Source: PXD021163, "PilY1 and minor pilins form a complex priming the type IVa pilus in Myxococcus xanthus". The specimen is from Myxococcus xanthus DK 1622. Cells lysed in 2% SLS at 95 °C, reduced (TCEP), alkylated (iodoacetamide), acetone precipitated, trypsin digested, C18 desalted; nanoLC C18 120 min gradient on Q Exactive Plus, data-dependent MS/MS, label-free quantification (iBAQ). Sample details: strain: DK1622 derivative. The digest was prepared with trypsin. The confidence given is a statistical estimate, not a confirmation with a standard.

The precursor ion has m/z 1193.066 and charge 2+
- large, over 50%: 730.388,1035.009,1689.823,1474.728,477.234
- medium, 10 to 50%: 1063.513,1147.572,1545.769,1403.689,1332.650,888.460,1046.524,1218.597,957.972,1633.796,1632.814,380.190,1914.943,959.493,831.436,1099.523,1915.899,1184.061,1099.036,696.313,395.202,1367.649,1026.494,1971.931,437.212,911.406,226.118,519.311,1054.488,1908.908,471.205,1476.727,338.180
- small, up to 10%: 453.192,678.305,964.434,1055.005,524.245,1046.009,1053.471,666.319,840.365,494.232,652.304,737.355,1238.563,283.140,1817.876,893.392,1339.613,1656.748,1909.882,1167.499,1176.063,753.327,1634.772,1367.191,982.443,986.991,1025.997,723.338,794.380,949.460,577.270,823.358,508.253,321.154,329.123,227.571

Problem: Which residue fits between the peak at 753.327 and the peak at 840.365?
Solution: With a residue mass of 87.032, serine (S) matches the gap of 87.038.

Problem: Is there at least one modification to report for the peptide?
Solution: Modifications to report: none.

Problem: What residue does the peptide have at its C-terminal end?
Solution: Tyrosine, written Y.

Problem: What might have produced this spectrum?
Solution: GMAGPGPQGSAAANATSAGTPRPPTY
Confidence in the match: 99%

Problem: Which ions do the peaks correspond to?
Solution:
730.388  y(6)
1035.009  y(22)²⁺
1689.823  y(18)
1474.728  y(15)
477.234  y(4)
1063.513  y(23)²⁺
1147.572  y(11)
1545.769  y(16)
1403.689  y(14)
1332.650  y(13)
888.460  y(8)
1046.524  y(10)
1218.597  y(12)
957.972  y(20)²⁺
1632.814  y(17)
380.190  PGPQ internal
1914.943  y(20)
959.493  y(9)
831.436  y(7)
1184.061  prec-H2O²⁺
1099.036  y(24)²⁺
696.313  b(8)
1026.494  y(22)-NH3²⁺
1971.931  y(21)
437.212  PGPQG internal
911.406  b(11)
226.118  PQ internal
1908.908  b(22)
471.205  b(6)
453.192  b(6)-H2O
678.305  b(8)-H2O
964.434  b(12)-H2O
1055.005  y(23)-NH3²⁺
524.245  PGPQGS internal
1053.471  b(13)
840.365  b(10)
1238.563  b(15)
283.140  GPQ internal
1817.876  y(19)
893.392  b(11)-H2O
1339.613  b(16)
753.327  b(9)
982.443  b(12)
1025.997  y(22)-H2O²⁺
949.460  y(20)-NH3²⁺

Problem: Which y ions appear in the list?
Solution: y4, y6, y7, y8, y9, y10, y11, y12, y13, y14, y15, y16, y17, y18, y19, y20, y21, y22, y23 and y24.

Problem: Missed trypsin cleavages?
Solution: No missed sites.

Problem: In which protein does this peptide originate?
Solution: Uncharacterized protein (MXAN_2719, Q1D8T7), residues 119 to 144.

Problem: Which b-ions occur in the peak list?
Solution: b6, b8, b9, b10, b11, b12, b13, b15, b16 and b22.